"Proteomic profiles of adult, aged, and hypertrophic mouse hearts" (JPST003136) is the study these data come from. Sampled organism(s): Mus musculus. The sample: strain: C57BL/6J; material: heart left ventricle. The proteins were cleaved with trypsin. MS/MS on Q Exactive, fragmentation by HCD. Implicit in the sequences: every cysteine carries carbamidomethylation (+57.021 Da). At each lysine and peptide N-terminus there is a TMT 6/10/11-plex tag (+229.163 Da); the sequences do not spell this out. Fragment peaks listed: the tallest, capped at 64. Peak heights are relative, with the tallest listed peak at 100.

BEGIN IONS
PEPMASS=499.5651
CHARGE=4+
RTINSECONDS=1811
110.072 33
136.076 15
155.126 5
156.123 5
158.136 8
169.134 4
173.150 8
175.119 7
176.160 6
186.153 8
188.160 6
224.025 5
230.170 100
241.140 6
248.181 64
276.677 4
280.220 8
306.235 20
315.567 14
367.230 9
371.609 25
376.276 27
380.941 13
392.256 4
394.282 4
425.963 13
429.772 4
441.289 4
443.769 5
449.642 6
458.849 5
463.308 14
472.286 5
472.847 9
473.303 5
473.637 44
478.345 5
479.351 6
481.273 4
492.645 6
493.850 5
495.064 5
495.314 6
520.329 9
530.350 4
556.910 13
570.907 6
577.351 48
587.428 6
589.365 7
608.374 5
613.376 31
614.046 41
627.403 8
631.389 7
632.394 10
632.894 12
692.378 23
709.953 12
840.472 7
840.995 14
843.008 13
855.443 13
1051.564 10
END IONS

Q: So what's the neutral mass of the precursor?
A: Neutral mass: 1994.231 Da; formula: (m/z − 1.00728) × 4.

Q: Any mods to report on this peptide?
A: Modifications to report: none.

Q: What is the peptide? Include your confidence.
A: KKPVYDGGSK
Conf.: high

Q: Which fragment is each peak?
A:
376.276  y1
463.308  y2
520.329  y3
577.351  y4
692.378  y5
855.443  y6
1051.564  y8
587.428  b1
472.847  b2^2+
315.567  b2^3+
570.907  b4^2+
380.941  b4^3+
709.953  b6^2+
473.637  b6^3+
492.645  b7^3+
495.064  precursor-H2O^4+
495.314  precursor-NH3^4+
136.076  Y immonium
230.170  tag ion

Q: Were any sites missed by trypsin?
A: Count: 1. Location: after K1.

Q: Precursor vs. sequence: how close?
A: Computed m/z 499.5657, giving -1.1 ppm error.